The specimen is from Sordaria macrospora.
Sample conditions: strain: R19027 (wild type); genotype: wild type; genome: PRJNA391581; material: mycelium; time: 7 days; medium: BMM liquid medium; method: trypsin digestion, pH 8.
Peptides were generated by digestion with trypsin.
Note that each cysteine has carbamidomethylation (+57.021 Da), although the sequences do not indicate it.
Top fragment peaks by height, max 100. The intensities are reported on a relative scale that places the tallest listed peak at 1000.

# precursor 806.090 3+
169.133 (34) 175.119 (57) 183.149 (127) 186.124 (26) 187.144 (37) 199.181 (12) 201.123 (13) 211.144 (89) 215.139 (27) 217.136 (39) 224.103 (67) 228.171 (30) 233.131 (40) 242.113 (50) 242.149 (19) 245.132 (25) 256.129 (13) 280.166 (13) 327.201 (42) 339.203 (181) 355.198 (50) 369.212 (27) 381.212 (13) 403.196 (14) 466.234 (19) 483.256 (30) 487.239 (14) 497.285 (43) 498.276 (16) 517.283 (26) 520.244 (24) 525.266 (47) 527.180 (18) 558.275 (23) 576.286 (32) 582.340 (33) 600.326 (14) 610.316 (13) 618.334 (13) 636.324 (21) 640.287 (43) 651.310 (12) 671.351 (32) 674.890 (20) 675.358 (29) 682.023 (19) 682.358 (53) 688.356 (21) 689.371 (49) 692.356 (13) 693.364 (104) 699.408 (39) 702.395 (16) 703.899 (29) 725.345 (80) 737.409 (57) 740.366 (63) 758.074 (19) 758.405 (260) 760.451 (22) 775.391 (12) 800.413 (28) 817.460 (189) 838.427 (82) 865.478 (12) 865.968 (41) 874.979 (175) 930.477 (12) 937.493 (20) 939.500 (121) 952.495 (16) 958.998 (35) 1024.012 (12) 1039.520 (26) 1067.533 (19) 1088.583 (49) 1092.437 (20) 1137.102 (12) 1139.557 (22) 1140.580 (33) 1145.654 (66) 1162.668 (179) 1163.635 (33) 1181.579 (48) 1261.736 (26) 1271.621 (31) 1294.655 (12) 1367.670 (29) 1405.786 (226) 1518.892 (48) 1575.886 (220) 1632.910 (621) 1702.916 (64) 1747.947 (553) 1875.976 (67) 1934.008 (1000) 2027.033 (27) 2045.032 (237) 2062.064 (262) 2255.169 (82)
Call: GSPLQGEN(deam)GGLGSVPLTTPRPPQR
Posterior probability: 40%
Observed mass: 2415.248 Da
Ion assignments: y1 (175.119) | y4 (497.285) | y5++ (327.201) | y10 (1162.668) | y11 (1261.736) | y12++ (674.890) | y13 (1405.786) | y14 (1518.892) | y15 (1575.886) | y16 (1632.910) | y17 (1747.947) | y19 (1934.008) | y20 (2062.064) | y22+++ (758.074) | b3 (242.113) | b4 (355.198) | b5 (483.256) | y10-NH3 (1145.654) | y17-H2O++ (865.478) | y17-NH3++ (865.968) | y18-NH3++ (930.477) | y19-NH3++ (958.998) | y20-NH3 (2045.032) | y22-NH3 (2255.169) | b3-H2O (224.103) | b5-NH3 (466.234) | b7-H2O (651.310) | precursor-NH3+++ (800.413) | int PL-CO (183.149) | int LT-CO (187.144) | int PL (211.144) | int LT (215.139) | int LQ (242.149) | int PLQ (339.203) | int PLQGE (525.266)